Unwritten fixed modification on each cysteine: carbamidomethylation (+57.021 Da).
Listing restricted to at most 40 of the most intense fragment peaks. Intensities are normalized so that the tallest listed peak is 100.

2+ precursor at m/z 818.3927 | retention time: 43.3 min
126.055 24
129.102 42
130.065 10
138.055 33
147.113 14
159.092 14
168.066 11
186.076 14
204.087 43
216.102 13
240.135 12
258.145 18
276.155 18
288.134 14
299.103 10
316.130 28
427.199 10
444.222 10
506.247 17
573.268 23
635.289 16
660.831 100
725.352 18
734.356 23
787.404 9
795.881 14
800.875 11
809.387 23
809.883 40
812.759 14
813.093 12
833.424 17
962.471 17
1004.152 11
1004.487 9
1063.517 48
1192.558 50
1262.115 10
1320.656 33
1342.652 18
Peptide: WEKETEVVETEEK
ID confidence: near certain, 99%
Other possibilities: none close
PTMs: none | Mass error: +2.0 ppm | Matched intensity: 68% | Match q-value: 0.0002 | Source protein: Uncharacterized protein (WBGene00111438, A0A454XUG5) | Location: 1615-1627 | Protein's organism: Pristionchus pacificus | Order taken from the database: T10-E11
Annotated peaks:
- y1, 147.11
- y2, 276.16
- y4, 506.25
- y5, 635.29
- y6, 734.36
- y7, 833.42
- y8, 962.47
- y9, 1063.52
- y10, 1192.56
- y11, 1320.66
- y11++, 660.83
- y12++, 725.35
- b2, 316.13
- b3, 444.22
- b4, 573.27
- y1-H2O, 129.10
- y2-H2O, 258.15
- b3-NH3, 427.20
- a2, 288.13
- parent-H2O++, 809.39
- parent-NH3++, 809.88
- imm(W), 159.09

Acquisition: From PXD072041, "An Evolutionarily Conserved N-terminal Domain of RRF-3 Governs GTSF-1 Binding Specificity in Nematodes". The study covers Caenorhabditis briggsae and Pristionchus pacificus. Recorded for this sample: material: whole animals (gravid adults); genotype: wild type; treatment: IgG control (rabbit IgG); time: adult; extract: immunoprecipitation. The digestion used trypsin. Instrument: Q Exactive Plus, HCD.